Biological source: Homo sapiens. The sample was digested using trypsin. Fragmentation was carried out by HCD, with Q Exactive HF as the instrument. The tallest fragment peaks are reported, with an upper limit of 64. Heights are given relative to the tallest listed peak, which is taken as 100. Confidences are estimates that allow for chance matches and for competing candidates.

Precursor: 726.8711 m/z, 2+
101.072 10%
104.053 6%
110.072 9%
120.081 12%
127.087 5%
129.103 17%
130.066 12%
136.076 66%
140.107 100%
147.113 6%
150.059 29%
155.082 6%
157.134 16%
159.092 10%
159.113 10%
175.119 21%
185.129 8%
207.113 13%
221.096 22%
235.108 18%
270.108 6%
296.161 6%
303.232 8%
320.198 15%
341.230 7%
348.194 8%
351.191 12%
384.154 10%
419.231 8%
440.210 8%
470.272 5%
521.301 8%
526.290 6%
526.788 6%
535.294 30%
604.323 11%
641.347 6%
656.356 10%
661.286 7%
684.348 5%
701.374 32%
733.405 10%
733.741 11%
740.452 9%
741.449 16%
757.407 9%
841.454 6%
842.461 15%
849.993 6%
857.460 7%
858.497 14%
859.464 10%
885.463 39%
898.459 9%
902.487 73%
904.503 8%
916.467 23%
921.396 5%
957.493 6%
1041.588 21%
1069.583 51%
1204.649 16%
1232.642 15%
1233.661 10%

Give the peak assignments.
Imm-Q 101.072, Imm-M 104.053, Imm-Y 136.076, y1 150.059, a2 157.134, Imm-W 159.092, b2 185.129, y2 221.096, b3 341.230, y3 384.154, internal K[Propionyl]YA 419.231, b4 470.272, b8-H2O^2+ 526.290, b8-NH3^2+ 526.788, b8^2+ 535.294, b5 656.356, b6 757.407, a7 857.460, b7 885.463, a8 1041.588, b8 1069.583, a9 1204.649, b9 1232.642

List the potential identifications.
IAREWTQK[Propionyl]YAM
P(correct): 0.85
Also possible: LAREWTQK[Propionyl]YAM (0.05)
These differ only by I and L, which have the same mass.

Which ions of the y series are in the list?
y1, y2 and y3.

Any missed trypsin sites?
The sequence shows 1: after R3.

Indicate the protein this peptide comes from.
Ubiquitin-conjugating enzyme E2 D2 (UBE2D2, P62837), residues 137 to 147; the same sequence is also encoded elsewhere (other genes: 1).